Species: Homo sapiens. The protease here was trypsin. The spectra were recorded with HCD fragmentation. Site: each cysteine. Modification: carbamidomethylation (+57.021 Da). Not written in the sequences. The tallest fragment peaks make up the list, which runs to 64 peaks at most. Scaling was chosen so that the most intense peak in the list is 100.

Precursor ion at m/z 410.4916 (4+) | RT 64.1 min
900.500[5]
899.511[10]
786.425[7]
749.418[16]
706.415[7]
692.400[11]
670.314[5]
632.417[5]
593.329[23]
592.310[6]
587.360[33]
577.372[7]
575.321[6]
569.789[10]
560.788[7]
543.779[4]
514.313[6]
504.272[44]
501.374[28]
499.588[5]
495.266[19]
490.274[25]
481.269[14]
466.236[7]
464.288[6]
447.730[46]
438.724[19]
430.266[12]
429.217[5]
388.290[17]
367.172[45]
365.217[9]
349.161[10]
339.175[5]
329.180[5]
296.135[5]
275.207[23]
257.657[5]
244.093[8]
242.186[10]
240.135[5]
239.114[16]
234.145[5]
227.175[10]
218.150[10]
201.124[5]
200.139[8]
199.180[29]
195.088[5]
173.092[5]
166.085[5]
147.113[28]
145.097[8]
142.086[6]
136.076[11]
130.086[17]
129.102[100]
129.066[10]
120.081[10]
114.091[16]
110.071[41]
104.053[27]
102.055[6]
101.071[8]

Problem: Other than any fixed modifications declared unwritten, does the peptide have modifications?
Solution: Nope.

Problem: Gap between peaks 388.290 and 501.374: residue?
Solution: Taking the difference yields 113.084, in agreement with leucine or isoleucine (L/I), residue mass 113.084.

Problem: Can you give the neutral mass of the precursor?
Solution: Taking the proton mass 1.00728 off the m/z and then multiplying by 4 gives 1637.937 Da.

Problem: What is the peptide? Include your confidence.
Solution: HTGAVSARNIMLLKK (prob. 0.99)

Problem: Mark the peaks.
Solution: y1-H2O 129.102 | b9++ 447.730 | b4 367.172 | b10++ 504.272 | imm. H 110.071 | y10++ 587.360 | int. LL-CO 199.180 | y4 501.374 | y1 147.113 | imm. M 104.053 | y2 275.207 | b10-H2O++ 495.266 | b9-H2O++ 438.724 | y3 388.290 | y1-NH3 130.086 | b2 239.114 | int. LL 227.175 | b4-H2O 349.161 | int. LK 242.186 | b11++ 569.789 | int. GA 129.066 | int. GA-CO 101.071 | b5 466.236 | b11-H2O++ 560.788 | b3 296.135 | y5 632.417 | a4 339.175 | int. TGAV 329.180 | int. SARN 429.217

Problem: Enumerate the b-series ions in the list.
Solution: b2, b3, b4, b5, b9, b10 and b11.